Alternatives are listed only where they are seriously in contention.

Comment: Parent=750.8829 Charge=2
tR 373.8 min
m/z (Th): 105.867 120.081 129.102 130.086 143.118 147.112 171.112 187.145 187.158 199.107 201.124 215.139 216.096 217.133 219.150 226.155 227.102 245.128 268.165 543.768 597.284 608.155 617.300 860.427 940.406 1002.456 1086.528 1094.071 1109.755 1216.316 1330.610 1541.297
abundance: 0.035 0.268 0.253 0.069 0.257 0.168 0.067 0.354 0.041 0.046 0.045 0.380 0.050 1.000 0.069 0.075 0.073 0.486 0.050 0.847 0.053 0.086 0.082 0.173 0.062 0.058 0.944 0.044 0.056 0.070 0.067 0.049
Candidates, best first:
- AVPFPEGLAEDIDK [0.90]
Monoisotopic mass: 1499.7508 Da; Error: +0.3 ppm; Matched intensity: 76%; Bonds covered: 5 of 13; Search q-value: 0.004; Protein match: Tr-type G domain-containing protein (TRIADDRAFT_37398, B3RSP1); Observed mass: 1499.751 Da; Stretches of unproven order: A1-V2, P5-E6, G7-D13
Assignments: 147.112 = y1, 860.427 = y8, 1086.528 = y10, 543.768 = y10²⁺, 617.300 = y11²⁺, 171.112 = b2, 268.165 = b3, 129.102 = y1-H2O, 130.086 = y1-NH3, 143.118 = a2, 199.107 = int. PE-CO, 217.133 = int. PF-CO, 227.102 = int. PE, 245.128 = int. PF, 597.284 = int. PEGLAE, 120.081 = immonium F

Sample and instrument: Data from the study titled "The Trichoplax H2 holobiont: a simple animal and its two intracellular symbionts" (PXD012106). The sample was obtained from Trichoplax sp. H2. The sample: material: whole animals. Digestion was done with trypsin. Run on Q Exactive, fragmented with HCD.